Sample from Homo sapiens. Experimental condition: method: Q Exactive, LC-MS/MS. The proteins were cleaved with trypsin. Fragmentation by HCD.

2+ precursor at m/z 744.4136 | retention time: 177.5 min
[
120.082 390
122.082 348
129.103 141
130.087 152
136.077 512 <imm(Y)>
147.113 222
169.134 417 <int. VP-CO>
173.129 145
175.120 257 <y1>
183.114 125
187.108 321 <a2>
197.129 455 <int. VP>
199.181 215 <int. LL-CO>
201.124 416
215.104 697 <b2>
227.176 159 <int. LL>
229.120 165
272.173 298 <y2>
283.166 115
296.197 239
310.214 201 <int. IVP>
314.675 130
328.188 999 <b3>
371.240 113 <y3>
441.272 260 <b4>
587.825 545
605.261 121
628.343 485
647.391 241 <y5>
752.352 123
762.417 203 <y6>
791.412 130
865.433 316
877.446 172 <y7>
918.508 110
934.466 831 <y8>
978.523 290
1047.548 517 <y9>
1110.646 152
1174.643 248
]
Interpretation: DVLLLGN(+0.98)DYIVPR
Confidence in the match: very high, 99%
Modifications: deamidation on N7 | Calculated mass: 1486.8031 Da | Precursor mass error: +6.4 ppm | Cleavages seen: 10 of 12 | Protein's organism: Homo sapiens | Order not shown by the fragments: D1-V2, Y9-I10